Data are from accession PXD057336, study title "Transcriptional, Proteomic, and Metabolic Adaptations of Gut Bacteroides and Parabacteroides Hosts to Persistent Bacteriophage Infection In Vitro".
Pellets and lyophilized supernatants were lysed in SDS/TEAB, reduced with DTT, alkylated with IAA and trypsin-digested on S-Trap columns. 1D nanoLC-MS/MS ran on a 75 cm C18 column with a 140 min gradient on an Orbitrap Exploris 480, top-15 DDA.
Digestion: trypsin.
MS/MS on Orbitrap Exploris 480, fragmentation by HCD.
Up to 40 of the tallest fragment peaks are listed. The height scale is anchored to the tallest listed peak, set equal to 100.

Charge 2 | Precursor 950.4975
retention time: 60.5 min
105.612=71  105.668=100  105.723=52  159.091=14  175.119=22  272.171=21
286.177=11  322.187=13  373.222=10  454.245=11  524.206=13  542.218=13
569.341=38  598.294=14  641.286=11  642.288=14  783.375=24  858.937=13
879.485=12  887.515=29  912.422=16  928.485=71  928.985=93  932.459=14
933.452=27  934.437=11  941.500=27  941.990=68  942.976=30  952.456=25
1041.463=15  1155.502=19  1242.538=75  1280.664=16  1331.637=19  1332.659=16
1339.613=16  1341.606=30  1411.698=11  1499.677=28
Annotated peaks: y1 +R at 175.119 | y2 +P at 272.171 | y3 +T at 373.222 | y5 +PV at 569.341 | b3 +AIT at 286.177 | b12 at 1331.637 | y8-NH3 at 879.485 | y12-NH3 at 1280.664 | b4-H2O at 454.245 | b13-NH3 at 1411.698 | precursor-H2O++ at 941.500 | precursor-NH3++ at 941.990 | imm W at 159.091
Top hit: AITWMNSTVNGRPVTPR, very likely, 90%
Share of listed intensity explained: 25%; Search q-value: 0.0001; Observed mass: 1898.980 Da; Residues the ladder does not order: A1-T3, W4-R12, P13-V14
Apparently also in the isolation window: ESGQGTVSNEEGQFEFR (2+), giving y2 at 322.187 | y4 at 598.294 | y6 at 783.375 | y7 at 912.422 | y8 at 1041.463 | y9 at 1155.502 | y10 at 1242.538 | y11 at 1341.606 | y13 at 1499.677